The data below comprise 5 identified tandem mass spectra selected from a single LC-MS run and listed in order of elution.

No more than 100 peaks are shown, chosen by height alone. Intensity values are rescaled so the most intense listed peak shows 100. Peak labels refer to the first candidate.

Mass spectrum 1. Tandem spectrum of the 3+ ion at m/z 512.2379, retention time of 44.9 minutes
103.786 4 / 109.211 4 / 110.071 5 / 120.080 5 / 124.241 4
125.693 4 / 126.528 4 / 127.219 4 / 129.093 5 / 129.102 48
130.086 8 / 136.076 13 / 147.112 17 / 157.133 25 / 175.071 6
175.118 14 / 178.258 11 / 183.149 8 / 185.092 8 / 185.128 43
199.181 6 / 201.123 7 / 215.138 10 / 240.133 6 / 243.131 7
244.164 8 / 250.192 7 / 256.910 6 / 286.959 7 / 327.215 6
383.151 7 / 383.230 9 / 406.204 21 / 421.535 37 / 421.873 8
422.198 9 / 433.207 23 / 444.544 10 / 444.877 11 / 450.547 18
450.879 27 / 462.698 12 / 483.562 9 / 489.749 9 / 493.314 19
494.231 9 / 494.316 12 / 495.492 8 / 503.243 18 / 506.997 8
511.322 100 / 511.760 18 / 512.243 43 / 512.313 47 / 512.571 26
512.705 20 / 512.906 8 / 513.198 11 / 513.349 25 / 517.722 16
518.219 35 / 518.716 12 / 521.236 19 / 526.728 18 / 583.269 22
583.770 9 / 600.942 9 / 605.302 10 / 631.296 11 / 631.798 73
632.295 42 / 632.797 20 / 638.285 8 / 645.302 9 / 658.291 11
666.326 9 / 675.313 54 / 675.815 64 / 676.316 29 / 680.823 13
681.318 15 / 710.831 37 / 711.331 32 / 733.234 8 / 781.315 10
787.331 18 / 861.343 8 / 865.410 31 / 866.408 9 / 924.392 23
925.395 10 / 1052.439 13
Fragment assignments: 175.118 (y1), 503.243 (y4), 631.296 (y5), 865.410 (y7), 433.207 (y7++), 489.749 (y8++), 645.302 (y10++), 680.823 (y11++), 175.071 (b2), 110.071 (Imm-H), 866.408 (y7 isotope)
Hits:
1) SSAC[+71.0371]HIPHQC[+71.0371]GPR: strong

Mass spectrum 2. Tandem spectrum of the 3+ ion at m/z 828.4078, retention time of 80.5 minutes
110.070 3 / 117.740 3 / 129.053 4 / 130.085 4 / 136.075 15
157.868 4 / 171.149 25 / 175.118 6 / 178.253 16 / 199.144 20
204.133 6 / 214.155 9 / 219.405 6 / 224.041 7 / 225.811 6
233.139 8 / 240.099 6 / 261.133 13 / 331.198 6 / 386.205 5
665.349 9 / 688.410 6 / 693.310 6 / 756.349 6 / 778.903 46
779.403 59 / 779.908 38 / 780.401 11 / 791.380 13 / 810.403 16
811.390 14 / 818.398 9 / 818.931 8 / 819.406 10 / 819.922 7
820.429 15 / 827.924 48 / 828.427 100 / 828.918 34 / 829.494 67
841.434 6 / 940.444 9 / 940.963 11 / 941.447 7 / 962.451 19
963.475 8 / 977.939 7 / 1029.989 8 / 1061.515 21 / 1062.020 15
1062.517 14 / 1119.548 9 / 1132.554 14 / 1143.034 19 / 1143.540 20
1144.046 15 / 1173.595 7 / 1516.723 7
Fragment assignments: 175.118 (y1), 962.451 (y8), 1061.515 (y9), 1132.554 (y10), 940.444 (y17++), 1143.034 (y22++), 199.144 (b2), 171.149 (a2), 136.075 (Imm-Y), 1062.517 (y9 isotope), 1143.540 (y22++ isotope), 1144.046 (y22++ 2nd isotope)
Hits:
1) VVYGGGAAEVTM[Oxidation]SLAVSEEADKQR: strong
Molecular formula: C104H171N29O39S; Error: +0.2 ppm; Explained intensity: 22%

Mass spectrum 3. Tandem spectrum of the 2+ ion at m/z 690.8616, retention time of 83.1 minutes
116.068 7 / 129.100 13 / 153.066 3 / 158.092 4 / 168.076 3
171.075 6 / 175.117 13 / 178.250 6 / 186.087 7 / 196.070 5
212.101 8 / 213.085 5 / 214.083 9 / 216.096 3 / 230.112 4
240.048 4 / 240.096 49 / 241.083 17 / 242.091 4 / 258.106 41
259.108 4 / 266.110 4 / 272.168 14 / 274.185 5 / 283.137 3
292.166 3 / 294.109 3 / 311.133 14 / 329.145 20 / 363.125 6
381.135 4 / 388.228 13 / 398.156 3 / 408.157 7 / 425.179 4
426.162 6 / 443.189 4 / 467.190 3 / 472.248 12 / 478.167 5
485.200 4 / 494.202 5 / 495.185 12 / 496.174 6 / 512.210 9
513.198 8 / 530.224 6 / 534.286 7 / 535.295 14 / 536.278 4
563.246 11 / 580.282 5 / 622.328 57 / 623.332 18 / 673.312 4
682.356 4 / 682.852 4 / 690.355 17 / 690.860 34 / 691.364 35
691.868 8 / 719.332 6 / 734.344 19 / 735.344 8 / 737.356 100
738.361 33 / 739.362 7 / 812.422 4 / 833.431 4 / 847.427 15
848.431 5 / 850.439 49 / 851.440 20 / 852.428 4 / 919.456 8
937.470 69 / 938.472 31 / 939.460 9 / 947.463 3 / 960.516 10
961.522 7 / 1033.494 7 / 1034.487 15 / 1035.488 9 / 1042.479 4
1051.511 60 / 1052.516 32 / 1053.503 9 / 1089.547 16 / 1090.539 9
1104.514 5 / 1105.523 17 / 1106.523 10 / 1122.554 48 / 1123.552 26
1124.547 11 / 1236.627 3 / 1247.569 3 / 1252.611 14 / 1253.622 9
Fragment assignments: 175.117 (y1), 272.168 (y2), 472.248 (y4), 734.344 (y6), 847.427 (y7), 960.516 (y8), 1089.547 (y9), 1252.611 (y10), 292.166 (b2), 534.286 (b4), 158.092 (y1-NH3), 536.278 (y9-H2O++), 682.356 (p-NH3++), 690.860 (p++), 682.852 (p-NH3++ isotope), 691.364 (p++ isotope), 691.868 (p++ 2nd isotope), 735.344 (y6 isotope), 848.431 (y7 isotope), 961.522 (y8 isotope), 1253.622 (y10 isotope)
Hits:
1) KYELIFDAEPR: strong
Molecular formula: C64H97N15O19; Error: +0.1 ppm; Explained intensity: 18%

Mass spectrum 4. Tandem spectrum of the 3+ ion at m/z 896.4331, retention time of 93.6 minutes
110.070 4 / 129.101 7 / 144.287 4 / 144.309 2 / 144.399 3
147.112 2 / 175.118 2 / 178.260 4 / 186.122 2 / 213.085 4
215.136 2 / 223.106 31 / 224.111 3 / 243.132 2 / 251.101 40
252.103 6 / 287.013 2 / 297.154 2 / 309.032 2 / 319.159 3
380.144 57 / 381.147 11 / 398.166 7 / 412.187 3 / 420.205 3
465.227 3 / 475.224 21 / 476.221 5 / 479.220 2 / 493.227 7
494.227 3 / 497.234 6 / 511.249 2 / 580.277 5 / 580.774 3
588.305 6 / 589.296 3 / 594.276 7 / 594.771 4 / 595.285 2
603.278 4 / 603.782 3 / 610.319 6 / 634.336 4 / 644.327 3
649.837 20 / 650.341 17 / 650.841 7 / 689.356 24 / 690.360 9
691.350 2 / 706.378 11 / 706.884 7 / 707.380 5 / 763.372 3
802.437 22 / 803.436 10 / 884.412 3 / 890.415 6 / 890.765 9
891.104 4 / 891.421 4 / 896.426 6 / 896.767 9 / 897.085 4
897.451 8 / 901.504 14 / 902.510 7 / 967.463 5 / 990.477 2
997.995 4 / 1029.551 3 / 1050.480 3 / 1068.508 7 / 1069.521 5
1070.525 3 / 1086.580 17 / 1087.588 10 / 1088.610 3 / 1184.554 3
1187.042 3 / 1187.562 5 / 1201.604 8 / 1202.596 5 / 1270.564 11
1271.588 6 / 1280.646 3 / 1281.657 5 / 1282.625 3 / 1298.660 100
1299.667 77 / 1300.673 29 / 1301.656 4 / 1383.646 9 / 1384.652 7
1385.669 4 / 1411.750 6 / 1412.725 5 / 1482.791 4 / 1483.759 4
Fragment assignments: 147.112 (y1), 319.159 (y3), 420.205 (y4), 634.336 (y6), 763.372 (y7), 967.463 (y9), 1270.564 (y12), 1383.646 (y13), 1187.042 (y21++), 1068.508 (b9), 603.278 (b10++), 129.101 (y1-H2O), 475.224 (y9-H2O++), 297.154 (b3-H2O), 412.187 (b4-H2O), 1050.480 (b9-H2O), 594.276 (b10-H2O++), 890.415 (p-H2O+++), 890.765 (p-NH3+++), 896.426 (p+++), 110.070 (Imm-H), 603.782 (b10++ isotope), 891.104 (p-NH3+++ isotope), 896.767 (p+++ isotope), 1384.652 (y13 isotope)
Hits:
1) EGKDTYVQFHVLSDTGFETLTGDK: strong
Molecular formula: C119H179N29O42; Error: +0.5 ppm; Explained intensity: 16%

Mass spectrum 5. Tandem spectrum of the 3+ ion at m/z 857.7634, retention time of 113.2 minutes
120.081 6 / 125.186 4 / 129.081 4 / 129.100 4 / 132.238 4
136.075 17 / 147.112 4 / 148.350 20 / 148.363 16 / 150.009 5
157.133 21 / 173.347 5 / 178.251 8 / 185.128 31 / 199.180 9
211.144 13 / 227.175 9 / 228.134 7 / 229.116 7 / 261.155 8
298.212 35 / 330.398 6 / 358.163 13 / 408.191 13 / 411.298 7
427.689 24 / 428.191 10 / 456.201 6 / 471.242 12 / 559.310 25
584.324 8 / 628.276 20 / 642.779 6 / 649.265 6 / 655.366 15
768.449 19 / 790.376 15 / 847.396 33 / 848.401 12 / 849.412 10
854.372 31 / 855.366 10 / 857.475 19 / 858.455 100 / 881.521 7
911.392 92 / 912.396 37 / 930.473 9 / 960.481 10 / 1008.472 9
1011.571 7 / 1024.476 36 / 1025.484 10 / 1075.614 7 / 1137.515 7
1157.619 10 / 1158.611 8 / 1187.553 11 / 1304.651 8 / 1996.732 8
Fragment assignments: 147.112 (y1), 261.155 (y2), 408.191 (y3), 628.276 (y5), 854.372 (y7), 427.689 (y7++), 911.392 (y8), 456.201 (y8++), 1024.476 (y9), 185.128 (b2), 298.212 (b3), 411.298 (b4), 655.366 (b6), 768.449 (b7), 1157.619 (b10), 129.100 (y1-H2O), 790.376 (y7-CH4SO), 847.396 (y8-CH4SO), 960.481 (y9-CH4SO), 642.779 (y11-NH3++), 157.133 (a2), 199.180 (internal IL-CO), 227.175 (internal IL), 228.134 (internal LN), 229.116 (internal DI), 358.163 (internal LED), 471.242 (internal LLED), 136.075 (Imm-Y), 428.191 (y7++ isotope), 848.401 (y8-CH4SO isotope), 912.396 (y8 isotope), 1025.484 (y9 isotope)
Hits:
1) AILLEDIIEM[Oxidation]LNYLGPEGYM[Oxidation]NK: very strong
Molecular formula: C115H183N25O37S2; Error: +1.4 ppm; Explained intensity: 63%

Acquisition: Proteins were proteolysed with trypsin. Precursors were fragmented using HCD.